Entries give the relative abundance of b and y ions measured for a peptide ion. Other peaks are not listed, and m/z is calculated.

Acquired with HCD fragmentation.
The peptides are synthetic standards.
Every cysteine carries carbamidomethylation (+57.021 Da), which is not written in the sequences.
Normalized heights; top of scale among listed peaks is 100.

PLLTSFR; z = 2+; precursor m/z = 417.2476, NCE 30
175.119	16	y1+
211.144	36	b2+
324.228	5	b3+
409.219	7	y3+
510.267	38	y4+
623.351	100	y5+
736.435	53	y6+

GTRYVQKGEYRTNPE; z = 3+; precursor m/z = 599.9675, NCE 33
148.060	2	y1+
159.076	3	b2+
245.113	85	y2+
289.158	3	b5++
315.178	7	b3+
353.188	2	b6++
359.156	2	y3+
417.235	2	b7++
445.746	13	b8++
460.204	1	y4+
478.241	9	b4+
510.267	10	b9++
547.267	12	y9++
577.309	45	b5+
591.799	1	b10++
611.297	1	y10++
616.305	6	y5+
660.831	1	y11++
669.849	6	b11++
705.368	55	b6+
720.373	4	b12++
742.362	3	y12++
777.395	100	b13++
779.368	24	y6+
820.413	1	y13++
833.463	9	b7+
908.411	14	y7+
965.432	66	y8+
1019.527	2	b9+
1093.527	11	y9+
1221.586	1	y10+

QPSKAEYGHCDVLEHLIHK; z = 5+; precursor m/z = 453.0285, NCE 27
147.113	57	y1+
221.126	10	b4++
255.674	9	y4++
284.172	26	y2+
324.203	32	y5++
397.256	28	y3+
421.889	10	y10+++
445.266	21	y7++
467.575	20	y11+++
486.582	42	y12+++
494.801	24	y8++
510.340	38	y4+
540.937	100	y13+++
552.314	22	y9++
583.951	16	y14+++
607.630	25	y15+++
632.329	43	y10++
647.399	22	y5+
700.859	11	y11++
776.441	14	y6+
889.525	10	y7+

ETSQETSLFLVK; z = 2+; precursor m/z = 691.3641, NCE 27
147.113	31	y1+
231.098	18	b2+
246.181	27	y2+
318.130	2	b3+
359.265	24	y3+
446.188	7	b4+
506.334	28	y4+
532.803	6	y9++
575.231	5	b5+
576.319	10	y10++
619.418	15	y5+
626.843	3	y11++
676.278	1	b6+
706.450	47	y6+
807.497	94	y7+
936.540	100	y8+
1023.463	1	b9+
1064.599	24	y9+
1136.547	1	b10+
1151.631	50	y10+
1252.678	1	y11+

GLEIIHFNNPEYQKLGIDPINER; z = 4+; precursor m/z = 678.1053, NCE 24
171.113	46	b2+
300.155	29	b3+
314.674	30	y5++
372.188	15	y6++
418.204	19	y3+
519.772	13	b9++
557.962	100	y14+++
577.830	14	y10++
628.341	68	y5+
632.820	14	b11++
641.859	19	y11++
656.351	36	b17+++
723.391	74	y12++
804.089	28	y20+++
836.439	60	y14++
847.103	87	y21+++
913.474	35	y8+
1038.537	40	b9+

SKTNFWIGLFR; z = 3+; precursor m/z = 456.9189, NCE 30
159.095	44	b3++
175.119	12	y1+
216.134	5	b2+
218.139	1	y3++
322.187	7	y2+
382.690	2	b6++
431.225	1	b4+
435.271	5	y3+
492.293	100	y4+
578.293	14	b5+
605.377	44	y5+
764.373	11	b6+
791.456	2	y6+

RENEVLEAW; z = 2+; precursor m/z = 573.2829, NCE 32
205.097	66	y1+
276.134	33	y2+
286.151	1	b2+
314.656	4	b5++
371.198	2	b6++
405.177	1	y3+
435.719	1	b7++
529.237	19	b4+
628.305	37	b5+
741.389	40	b6+
870.432	100	b7+
941.469	60	b8+

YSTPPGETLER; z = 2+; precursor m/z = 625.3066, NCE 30
175.119	2	y1+
251.103	2	b2+
304.162	1	y2+
352.150	1	b3+
401.209	14	y7++
417.246	1	y3+
449.735	100	y8++
500.259	5	y9++
518.293	2	y4+
647.336	1	y5+
704.357	7	y6+
801.410	40	y7+
898.463	36	y8+
999.511	5	y9+
1086.543	3	y10+

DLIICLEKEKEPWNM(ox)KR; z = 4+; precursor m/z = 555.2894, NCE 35
175.119	36	y1+
229.118	100	b2+
282.650	1	y4++
283.146	1	y6+++
303.214	5	y2+
342.202	13	b3+
375.689	3	y5++
424.216	85	y6++
450.249	4	y3+
454.571	2	y10+++
488.737	4	y7++
497.586	1	y11+++
535.280	8	y12+++
552.785	6	y8++
564.292	16	y4+
588.624	61	y13+++
615.317	1	b5+
617.306	6	y9++
626.318	83	y14+++
664.013	48	y15+++
681.353	14	y10++
686.363	3	b11++
701.708	1	y16+++
745.875	16	y11++
750.372	5	y5+
802.417	27	y12++
847.424	26	y6+
882.432	48	y13++
938.974	9	y14++
976.467	5	y7+
1104.562	2	y8+

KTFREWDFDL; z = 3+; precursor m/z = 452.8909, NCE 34
132.102	100	y1+
230.150	3	b2+
247.129	14	y2+
331.685	2	b5++
424.724	5	b6++
482.238	57	b7++
555.772	10	b8++
613.285	21	b9++
662.362	5	b5+
848.441	3	b6+
963.468	12	b7+

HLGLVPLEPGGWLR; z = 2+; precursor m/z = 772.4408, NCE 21
175.119	3	y1+
251.150	39	b2+
288.203	1	y2+
308.172	4	b3+
421.256	22	b4+
512.782	2	y9++
520.324	90	b5+
685.378	15	y6+
685.385	15	b13++
703.911	6	y13++
730.461	1	b7+
814.421	2	y7+
859.504	9	b8+
1024.557	100	y9+
1123.626	16	y10+
1236.710	2	y11+
1293.731	35	y12+
1369.763	1	b13+
1406.815	3	y13+